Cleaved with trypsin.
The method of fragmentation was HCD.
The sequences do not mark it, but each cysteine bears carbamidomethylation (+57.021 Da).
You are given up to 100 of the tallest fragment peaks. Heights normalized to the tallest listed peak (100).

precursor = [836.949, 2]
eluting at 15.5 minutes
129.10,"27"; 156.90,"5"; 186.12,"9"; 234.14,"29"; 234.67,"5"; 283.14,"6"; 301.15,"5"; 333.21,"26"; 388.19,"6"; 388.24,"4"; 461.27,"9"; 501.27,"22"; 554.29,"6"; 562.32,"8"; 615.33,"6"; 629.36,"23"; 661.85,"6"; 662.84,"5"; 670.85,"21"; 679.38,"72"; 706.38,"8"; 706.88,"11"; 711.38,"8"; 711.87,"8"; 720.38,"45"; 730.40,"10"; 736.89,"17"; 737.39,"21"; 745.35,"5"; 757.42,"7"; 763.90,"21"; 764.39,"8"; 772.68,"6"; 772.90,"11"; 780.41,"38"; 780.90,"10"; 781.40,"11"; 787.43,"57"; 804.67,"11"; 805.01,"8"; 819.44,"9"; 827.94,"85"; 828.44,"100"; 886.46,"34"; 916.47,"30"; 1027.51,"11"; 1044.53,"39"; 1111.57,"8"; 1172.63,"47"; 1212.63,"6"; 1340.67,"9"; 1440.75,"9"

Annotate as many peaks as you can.
- 234.14: y2
- 333.21: y3
- 461.27: y4
- 562.32: y5
- 730.40: y7
- 787.43: y8
- 916.47: y9
- 1044.53: y10
- 1172.63: y11
- 679.38: y13^2
- 736.89: y14^2
- 780.41: y15^2
- 501.27: b5
- 629.36: b6
- 757.42: b7
- 886.46: b8
- 1111.57: b11
- 1212.63: b12
- 1340.67: b13
- 670.85: b13^2
- 720.38: b14^2
- 763.90: b15^2
- 129.10: y1-H2O
- 1027.51: y10-NH3
- 711.38: b14-H2O^2
- 711.87: b14-NH3^2
- 827.94: precursor-H2O^2
- 828.44: precursor-NH3^2
- 186.12: internal GK
- 301.15: internal DGK
- 737.39: y14^2+i

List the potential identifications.
ISDGKKQEGPATQVSK, 99%

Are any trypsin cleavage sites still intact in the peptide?
Yes, 2; the enzyme did not cut after K5 and K6.

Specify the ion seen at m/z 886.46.
m/z: 886.46 | Ion: b8 | Description: the first 8 residues (ISDGKKQE), charge 1+